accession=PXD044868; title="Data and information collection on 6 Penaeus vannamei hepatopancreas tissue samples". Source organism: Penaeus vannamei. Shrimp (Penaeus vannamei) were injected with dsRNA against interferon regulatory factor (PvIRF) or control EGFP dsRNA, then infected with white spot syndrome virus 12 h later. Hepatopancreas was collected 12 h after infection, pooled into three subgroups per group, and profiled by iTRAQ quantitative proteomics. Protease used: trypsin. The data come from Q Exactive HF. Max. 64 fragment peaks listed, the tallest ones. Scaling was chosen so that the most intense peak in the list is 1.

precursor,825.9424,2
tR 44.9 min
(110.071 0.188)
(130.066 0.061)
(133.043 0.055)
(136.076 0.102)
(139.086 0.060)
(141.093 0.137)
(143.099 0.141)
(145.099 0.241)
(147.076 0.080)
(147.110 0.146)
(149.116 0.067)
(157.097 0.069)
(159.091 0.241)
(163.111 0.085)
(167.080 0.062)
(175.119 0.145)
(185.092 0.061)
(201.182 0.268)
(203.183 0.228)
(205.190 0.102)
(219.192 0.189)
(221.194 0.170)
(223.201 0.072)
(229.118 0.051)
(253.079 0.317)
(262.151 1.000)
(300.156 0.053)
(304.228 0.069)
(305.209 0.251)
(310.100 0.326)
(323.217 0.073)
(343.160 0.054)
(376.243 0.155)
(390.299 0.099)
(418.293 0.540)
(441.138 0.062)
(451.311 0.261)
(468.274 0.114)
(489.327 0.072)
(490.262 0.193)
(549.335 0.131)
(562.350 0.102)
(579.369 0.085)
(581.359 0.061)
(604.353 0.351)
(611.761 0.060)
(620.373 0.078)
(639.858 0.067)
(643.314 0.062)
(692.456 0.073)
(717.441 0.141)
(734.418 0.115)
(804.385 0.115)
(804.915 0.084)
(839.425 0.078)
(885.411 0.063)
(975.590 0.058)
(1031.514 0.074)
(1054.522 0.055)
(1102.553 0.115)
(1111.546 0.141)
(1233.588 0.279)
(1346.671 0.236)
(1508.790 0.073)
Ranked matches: {"[iTRAQ8plex]-IMANLGAADIDSR": "99%"}
Molecular formula: C62[13C]7H119N20[15N]O23S
Calculated monoisotopic mass: 1649.8714 Da
Share of listed intensity explained: 31%
Cleavages seen: 8 of 12
Source protein: Splicing factor 3B subunit 1 (C7M84_005066, A0A423TIU1)
Position in protein: 883-895
Protein's organism: Penaeus vannamei
Neutral mass: 1649.870 Da
Stretches of unproven order: G6-D9, I10-D11
Marked peaks:
(110.071 0.188) = ?
(130.066 0.061) = ?
(133.043 0.055) = ?
(136.076 0.102) = ?
(139.086 0.060) = ?
(141.093 0.137) = ?
(143.099 0.141) = ?
(145.099 0.241) = ?
(147.076 0.080) = ?
(147.110 0.146) = ?
(149.116 0.067) = ?
(157.097 0.069) = ?
(159.091 0.241) = ?
(163.111 0.085) = ?
(167.080 0.062) = ?
(175.119 0.145) = y1
(185.092 0.061) = ?
(201.182 0.268) = ?
(203.183 0.228) = ?
(205.190 0.102) = ?
(219.192 0.189) = ?
(221.194 0.170) = ?
(223.201 0.072) = ?
(229.118 0.051) = ?
(253.079 0.317) = ?
(262.151 1.000) = y2
(300.156 0.053) = ADI internal
(304.228 0.069) = ?
(305.209 0.251) = ?
(310.100 0.326) = ?
(323.217 0.073) = ?
(343.160 0.054) = ?
(376.243 0.155) = ?
(390.299 0.099) = a1
(418.293 0.540) = b1
(441.138 0.062) = ?
(451.311 0.261) = ?
(468.274 0.114) = ?
(489.327 0.072) = ?
(490.262 0.193) = y4
(549.335 0.131) = b2
(562.350 0.102) = ?
(579.369 0.085) = ?
(581.359 0.061) = ?
(604.353 0.351) = ?
(611.761 0.060) = ?
(620.373 0.078) = b3
(639.858 0.067) = ?
(643.314 0.062) = ?
(692.456 0.073) = ?
(717.441 0.141) = ?
(734.418 0.115) = b4
(804.385 0.115) = y8
(804.915 0.084) = ?
(839.425 0.078) = ?
(885.411 0.063) = ?
(975.590 0.058) = ?
(1031.514 0.074) = y10
(1054.522 0.055) = ?
(1102.553 0.115) = y11
(1111.546 0.141) = ?
(1233.588 0.279) = y12
(1346.671 0.236) = ?
(1508.790 0.073) = ?